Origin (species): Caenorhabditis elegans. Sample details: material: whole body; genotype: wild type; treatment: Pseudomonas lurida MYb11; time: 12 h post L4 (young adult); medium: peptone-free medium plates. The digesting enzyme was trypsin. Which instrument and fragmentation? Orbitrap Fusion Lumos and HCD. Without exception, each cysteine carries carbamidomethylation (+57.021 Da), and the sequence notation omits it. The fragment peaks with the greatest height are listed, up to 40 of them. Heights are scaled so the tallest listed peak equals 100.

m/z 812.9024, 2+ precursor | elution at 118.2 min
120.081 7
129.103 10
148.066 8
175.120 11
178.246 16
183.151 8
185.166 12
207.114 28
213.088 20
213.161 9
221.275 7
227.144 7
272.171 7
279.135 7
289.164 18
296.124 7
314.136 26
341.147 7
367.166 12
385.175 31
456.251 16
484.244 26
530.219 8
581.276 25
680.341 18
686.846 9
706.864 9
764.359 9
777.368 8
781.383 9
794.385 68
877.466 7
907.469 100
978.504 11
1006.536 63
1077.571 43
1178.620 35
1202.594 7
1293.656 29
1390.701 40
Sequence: SFPDTAVINVYENR
P(correct): 99%
Monoisotopic mass: 1623.7893 Da
Precursor error: +0.6 ppm
Bonds covered: 11 of 13
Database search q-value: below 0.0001
Neutral mass: 1623.790 Da
Residues the ladder does not order: S1-F2, Y11-E12
Identified fragments: 120.081 imm(F), 175.120 y1, 185.166 VI-CO internal, 207.114 a2, 213.088 PD internal, 213.161 VI internal, 289.164 y2, 296.124 PDT-H2O internal, 314.136 PDT internal, 385.175 PDTA internal, 484.244 PDTAV internal, 581.276 y4, 680.341 y5, 686.846 y12-H2O++, 777.368 y6-NH3, 794.385 y6, 907.469 y7, 1006.536 y8, 1077.571 y9, 1178.620 y10, 1293.656 y11, 1390.701 y12